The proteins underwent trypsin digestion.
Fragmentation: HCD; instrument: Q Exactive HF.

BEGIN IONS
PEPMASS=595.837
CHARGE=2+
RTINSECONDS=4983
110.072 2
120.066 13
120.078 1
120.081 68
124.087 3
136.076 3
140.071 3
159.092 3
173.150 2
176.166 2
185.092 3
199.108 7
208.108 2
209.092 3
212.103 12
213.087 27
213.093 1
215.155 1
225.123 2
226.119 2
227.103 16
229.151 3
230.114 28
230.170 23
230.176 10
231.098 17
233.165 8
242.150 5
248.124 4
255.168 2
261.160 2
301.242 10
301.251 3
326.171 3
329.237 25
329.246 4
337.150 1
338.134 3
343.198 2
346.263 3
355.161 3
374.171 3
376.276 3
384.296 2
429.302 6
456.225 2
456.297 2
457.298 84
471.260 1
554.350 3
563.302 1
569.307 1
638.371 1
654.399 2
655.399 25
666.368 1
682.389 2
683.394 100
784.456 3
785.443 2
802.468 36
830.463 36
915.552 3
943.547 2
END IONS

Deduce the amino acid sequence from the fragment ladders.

Precursor m/z = 595.837, charge = 2+, neutral mass = 1189.659 Da.

Series: b; read from: N-terminus; start: a proton (1.007):
b1 329.237: +328.230 = V with the terminal +229.16
b2 457.298: +128.061 = Q
b3 554.350: +97.052 = P
b4 683.394: +129.044 = E
b5 830.463: +147.069 = F
b6 943.547: +113.084 = L/I
From the final b ion to the whole peptide (MH+ minus water): 229.11 = a gap, perhaps Q + T

From these steps alone: [TMT6plex]-VQPEFL(229.11 Da). L = Leu or Ile.

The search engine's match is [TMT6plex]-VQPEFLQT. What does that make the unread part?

229.11 Da is QT, whose residues add up to 229.106.
Total: 1189.655 Da calculated, 1189.659 Da from the precursor.

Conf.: 99%
Peak annotations:
* 120.066 = y1
* 120.081 = Imm-F
* 199.108 = int PE-CO
* 209.092 = int PE-H2O
* 226.119 = int QP
* 227.103 = int PE
* 230.114 = y2-H2O
* 230.170 = cleaved tag
* 231.098 = y2-NH3
* 233.165 = int FL-CO
* 242.150 = int LQ
* 248.124 = y2
* 261.160 = int FL
* 301.242 = a1
* 329.237 = b1
* 337.150 = int QPE-H2O
* 343.198 = y3-H2O
* 355.161 = int QPE
* 374.171 = int PEF
* 429.302 = a2
* 457.298 = b2
* 554.350 = b3
* 655.399 = a4
* 666.368 = b4-NH3
* 683.394 = b4
* 802.468 = a5
* 830.463 = b5
* 915.552 = a6
* 943.547 = b6